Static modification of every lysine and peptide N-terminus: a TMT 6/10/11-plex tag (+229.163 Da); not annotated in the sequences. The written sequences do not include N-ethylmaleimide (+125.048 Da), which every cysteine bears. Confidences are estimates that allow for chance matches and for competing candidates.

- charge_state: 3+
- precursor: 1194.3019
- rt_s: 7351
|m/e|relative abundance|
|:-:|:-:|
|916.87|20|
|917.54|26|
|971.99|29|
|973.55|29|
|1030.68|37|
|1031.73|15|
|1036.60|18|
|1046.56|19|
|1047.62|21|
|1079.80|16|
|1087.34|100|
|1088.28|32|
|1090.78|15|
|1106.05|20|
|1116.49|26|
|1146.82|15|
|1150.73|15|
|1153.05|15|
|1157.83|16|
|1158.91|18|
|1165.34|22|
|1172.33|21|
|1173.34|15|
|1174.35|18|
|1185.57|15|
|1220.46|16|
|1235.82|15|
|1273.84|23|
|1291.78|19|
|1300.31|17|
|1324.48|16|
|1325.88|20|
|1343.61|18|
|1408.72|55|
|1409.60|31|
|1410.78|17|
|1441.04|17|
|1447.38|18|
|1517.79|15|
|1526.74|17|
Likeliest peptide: AKCELSSSVQTDINLPYLTMDASGPK (high, 90%)
Modified residues: only the fixed ones; Share of listed intensity explained: 36%; Bonds covered: 7 of 25; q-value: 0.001; From protein: Stress-70 protein, mitochondrial (Hspa9, P38647); Position in protein: 315-340; Observed mass: 3579.884 Da; Order not fixed by the main ion series: A1-I13, P16-L18, M20-D21, A22-S23, G24-K26
What each peak is: y11 (1408.72) | b13(2+) (973.55) | b14(2+) (1030.68) | b15(2+) (1087.34) | b18(2+) (1273.84) | b19(2+) (1324.48) | b21(2+) (1447.38) | b23(2+) (1526.74) | y11+i (1409.60)

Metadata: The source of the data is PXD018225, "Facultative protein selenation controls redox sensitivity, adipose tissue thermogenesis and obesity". Taxonomy: Mus musculus. Digestion protease: trypsin. The instrument in this experiment was LTQ Orbitrap Velos; ions were fragmented by CID. Expect fragment mass errors of up to 0.5 m/z.